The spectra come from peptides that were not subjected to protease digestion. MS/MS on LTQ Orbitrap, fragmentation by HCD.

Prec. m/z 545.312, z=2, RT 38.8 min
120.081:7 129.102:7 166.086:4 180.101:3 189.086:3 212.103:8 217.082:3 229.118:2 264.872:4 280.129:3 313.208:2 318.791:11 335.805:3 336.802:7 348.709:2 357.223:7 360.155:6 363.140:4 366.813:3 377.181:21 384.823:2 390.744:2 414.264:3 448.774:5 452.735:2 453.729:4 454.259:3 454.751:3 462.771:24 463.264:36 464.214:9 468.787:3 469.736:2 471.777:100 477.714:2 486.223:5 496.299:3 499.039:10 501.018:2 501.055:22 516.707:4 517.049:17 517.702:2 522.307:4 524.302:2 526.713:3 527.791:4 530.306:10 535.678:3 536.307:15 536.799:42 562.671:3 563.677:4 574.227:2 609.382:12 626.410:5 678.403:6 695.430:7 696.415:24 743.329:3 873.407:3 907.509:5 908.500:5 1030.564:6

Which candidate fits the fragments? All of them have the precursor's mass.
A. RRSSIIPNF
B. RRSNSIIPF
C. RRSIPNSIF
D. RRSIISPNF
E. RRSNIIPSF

D. The b and y ions that match come to 6 for A, 3 for B, 3 for C, 8 for D and 4 for E.

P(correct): 0.99
What each peak is: 166.09 -> y1, 280.13 -> y2, 377.18 -> y3, 464.21 -> y4, 313.21 -> b2, 626.41 -> b5, 357.22 -> b6^2+, 462.77 -> b8^2+, 360.16 -> y3-NH3, 496.30 -> b4-NH3, 609.38 -> b5-NH3, 695.43 -> b6-H2O, 696.42 -> b6-NH3, 348.71 -> b6-NH3^2+, 907.51 -> b8-NH3, 454.26 -> b8-NH3^2+, 536.31 -> precursor-H2O^2+, 536.80 -> precursor-NH3^2+, 120.08 -> F immonium